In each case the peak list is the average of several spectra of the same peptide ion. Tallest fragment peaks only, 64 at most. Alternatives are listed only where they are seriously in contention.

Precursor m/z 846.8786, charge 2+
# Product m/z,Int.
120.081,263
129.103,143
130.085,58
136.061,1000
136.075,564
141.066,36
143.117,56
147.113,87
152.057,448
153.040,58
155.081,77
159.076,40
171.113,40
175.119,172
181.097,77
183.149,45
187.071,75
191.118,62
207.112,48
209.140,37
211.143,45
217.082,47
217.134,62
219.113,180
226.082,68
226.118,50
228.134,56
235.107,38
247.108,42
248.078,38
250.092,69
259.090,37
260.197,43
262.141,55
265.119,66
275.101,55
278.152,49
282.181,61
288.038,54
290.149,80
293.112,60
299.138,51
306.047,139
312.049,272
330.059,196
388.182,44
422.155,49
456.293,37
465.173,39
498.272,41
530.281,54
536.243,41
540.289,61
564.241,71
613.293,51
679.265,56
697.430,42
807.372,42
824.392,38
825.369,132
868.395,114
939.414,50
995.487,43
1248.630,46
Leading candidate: GEYQYLNPN[Deamidated]DHVN[Deamidated]K (prob. 98%)
Mods: deamidation on N9 and deamidation on N13; Formula: C74H105N19O27; Calculated mass: 1691.7427 Da; Backbone bonds with an ion: 7 of 13; Order not shown by the fragments: G1-E2, Y3-L6, P8-N9, H11-V12
Assignments: y1 +K 147.11; y2 +N[Deamidated] 262.14; y4 +HV 498.27; y5 +D 613.29; y7 +PN[Deamidated] 825.37; y8 +N 939.41; b2 +GE 187.07; b7 868.40; y1-H2O 129.10; y1-NH3 130.09; y7-H2O 807.37; a2 159.08; int. PN[Deamidated]DH 465.17; int. PN[Deamidated]DHV 564.24; int. PN[Deamidated]DHVN[Deamidated] 679.27; Imm-Y 136.08

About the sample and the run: Sample from Escherichia coli. Fragmentation technique: HCD.